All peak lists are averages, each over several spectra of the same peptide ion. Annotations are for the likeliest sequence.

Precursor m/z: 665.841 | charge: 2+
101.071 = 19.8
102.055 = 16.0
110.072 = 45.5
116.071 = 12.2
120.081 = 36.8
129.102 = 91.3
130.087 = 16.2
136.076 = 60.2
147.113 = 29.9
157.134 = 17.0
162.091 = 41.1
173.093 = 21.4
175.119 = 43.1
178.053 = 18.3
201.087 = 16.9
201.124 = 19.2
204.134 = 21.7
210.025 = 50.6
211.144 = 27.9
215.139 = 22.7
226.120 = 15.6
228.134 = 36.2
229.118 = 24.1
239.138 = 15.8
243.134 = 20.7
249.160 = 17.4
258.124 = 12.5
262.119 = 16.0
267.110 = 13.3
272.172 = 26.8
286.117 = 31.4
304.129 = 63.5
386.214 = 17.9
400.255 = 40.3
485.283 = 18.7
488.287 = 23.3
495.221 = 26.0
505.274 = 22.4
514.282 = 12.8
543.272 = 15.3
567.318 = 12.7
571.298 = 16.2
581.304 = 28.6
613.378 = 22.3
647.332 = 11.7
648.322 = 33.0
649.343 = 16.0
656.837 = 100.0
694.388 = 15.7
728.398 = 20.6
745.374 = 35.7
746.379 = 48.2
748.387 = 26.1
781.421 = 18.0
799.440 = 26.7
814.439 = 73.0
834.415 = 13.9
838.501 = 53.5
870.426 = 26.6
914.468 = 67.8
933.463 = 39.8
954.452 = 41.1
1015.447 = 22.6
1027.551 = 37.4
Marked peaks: y(1) 175.119 | y(2) 272.172 | y(3) 386.214 | y(4) 485.283 | y(5) 613.378 | y(6) 728.398 | y(7) 799.440 | y(8) 914.468 | y(9) 1027.551 | y(9)²⁺ 514.282 | y(10)²⁺ 571.298 | b(2) 304.129 | y(9)-H2O²⁺ 505.274 | b(2)-H2O 286.117 | a(1) 162.091 | precursor-H2O²⁺ 656.837 | immonium F 120.081
Peptide: (ac)-FNIDADKVNPR [confident, 99%]
PTMs: acetylation on the N-terminus; Bonds covered: 10 of 10; From protein: Pyruvate dehydrogenase E1 component (aceE, P0AFG8); Protein positions: 875-885; Taxon: Escherichia coli; Residues the ladder does not order: none

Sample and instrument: Sample: Escherichia coli. Fragmentation used: HCD.